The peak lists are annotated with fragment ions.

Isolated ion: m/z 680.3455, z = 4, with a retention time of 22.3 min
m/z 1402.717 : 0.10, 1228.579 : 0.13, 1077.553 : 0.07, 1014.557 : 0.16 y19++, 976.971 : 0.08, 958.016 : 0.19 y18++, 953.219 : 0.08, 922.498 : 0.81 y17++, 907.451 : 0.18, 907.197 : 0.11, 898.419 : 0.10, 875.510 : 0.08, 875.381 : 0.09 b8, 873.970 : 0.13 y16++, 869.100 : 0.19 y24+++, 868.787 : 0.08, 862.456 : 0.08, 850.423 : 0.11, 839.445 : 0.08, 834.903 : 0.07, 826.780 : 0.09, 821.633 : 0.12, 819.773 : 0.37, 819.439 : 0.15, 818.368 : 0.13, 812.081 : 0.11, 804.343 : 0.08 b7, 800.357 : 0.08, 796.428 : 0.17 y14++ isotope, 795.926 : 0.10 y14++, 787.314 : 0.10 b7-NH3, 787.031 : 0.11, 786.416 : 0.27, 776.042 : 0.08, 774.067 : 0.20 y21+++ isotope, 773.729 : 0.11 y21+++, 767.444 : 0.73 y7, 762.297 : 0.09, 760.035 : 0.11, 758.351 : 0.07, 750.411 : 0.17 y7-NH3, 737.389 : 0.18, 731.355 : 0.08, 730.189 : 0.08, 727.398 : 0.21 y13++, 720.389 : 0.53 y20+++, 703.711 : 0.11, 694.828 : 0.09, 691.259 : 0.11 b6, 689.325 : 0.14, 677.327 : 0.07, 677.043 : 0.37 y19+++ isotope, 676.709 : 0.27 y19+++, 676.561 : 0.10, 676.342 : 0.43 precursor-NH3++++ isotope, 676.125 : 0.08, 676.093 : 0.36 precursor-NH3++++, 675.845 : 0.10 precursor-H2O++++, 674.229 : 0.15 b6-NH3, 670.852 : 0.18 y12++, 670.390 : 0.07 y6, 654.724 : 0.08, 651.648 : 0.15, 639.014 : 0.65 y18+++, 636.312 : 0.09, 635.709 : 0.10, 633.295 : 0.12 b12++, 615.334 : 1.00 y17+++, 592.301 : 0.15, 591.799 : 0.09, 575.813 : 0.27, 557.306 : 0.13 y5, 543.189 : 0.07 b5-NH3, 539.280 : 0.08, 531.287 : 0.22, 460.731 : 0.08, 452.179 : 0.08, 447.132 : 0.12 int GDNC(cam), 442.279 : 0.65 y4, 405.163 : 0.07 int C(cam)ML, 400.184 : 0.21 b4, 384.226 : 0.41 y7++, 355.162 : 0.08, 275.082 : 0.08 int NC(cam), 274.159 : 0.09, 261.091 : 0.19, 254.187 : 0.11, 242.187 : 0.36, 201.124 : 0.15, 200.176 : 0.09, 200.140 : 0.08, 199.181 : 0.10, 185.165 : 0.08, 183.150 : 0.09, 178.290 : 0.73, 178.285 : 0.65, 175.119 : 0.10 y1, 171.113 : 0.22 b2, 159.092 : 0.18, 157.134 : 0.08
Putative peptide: IGDNC(cam)MLAPGVHIYTATHPIDPVAR
Confidence: 99%
Next best: none in contention
Theoretical neutral mass: 2717.3418 Da | Matched intensity: 54% | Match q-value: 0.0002 | Protein: Maltose O-acetyltransferase (maa, P77791) | Protein's organism: Escherichia coli | Observed mass: 2717.353 Da

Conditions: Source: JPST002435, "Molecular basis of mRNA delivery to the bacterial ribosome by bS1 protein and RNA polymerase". The sample material stems from Escherichia coli. Sample conditions: fraction: peptide SEC fraction 6. The sample was digested using trypsin. Measured on Orbitrap Fusion Lumos (HCD).